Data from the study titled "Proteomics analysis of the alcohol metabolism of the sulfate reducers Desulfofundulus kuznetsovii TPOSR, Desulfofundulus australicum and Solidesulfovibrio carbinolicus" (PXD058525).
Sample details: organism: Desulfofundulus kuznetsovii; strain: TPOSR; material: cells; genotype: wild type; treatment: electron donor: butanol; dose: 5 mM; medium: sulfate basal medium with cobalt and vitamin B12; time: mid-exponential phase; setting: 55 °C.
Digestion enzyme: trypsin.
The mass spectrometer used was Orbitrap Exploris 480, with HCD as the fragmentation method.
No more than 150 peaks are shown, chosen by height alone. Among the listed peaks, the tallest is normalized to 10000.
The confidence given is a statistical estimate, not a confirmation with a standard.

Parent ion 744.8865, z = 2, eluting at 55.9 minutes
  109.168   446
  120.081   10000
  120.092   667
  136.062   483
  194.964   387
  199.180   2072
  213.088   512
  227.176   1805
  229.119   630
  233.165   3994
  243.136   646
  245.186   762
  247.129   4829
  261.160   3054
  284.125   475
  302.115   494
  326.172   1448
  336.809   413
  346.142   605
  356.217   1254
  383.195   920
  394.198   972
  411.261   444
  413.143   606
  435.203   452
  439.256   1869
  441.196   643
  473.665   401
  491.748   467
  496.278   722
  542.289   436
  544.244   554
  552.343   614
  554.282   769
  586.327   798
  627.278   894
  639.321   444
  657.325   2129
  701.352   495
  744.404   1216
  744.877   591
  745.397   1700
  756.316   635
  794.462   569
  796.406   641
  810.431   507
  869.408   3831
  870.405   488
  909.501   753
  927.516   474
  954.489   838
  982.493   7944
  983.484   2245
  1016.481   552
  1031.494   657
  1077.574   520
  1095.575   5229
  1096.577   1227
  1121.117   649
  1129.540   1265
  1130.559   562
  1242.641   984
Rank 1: LLEWDPDIIFID
Posterior probability: 99%
Calculated monoisotopic mass: 1487.7548 Da | Mass error: +2.4 ppm | Matched intensity: 71% | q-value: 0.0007 | Peptide ends: one end was not made by the enzyme | Residues the ladder does not order: W4-D5, P6-D7, I11-D12
Identified fragments: 120.081 imm. F, 982.493 b8, 1095.575 b9, 247.129 y2, 233.165 internal IF-28, 869.408 b7, 261.160 internal IF, 657.325 b5, 199.180 a2, 439.256 internal PDII, 227.176 b2, 326.172 internal PDI, 356.217 b3, 1096.577 b9 13C, 1242.641 b10, 394.198 y3, 954.489 a8, 586.327 internal PDIIF, 243.136 internal LE, 441.196 internal DPDI, 229.119 y2-18, 544.244 internal LEWD, 1077.574 b9-18, 213.088 internal DP, 302.115 internal WD, 870.405 b7 13C, 639.321 b5-18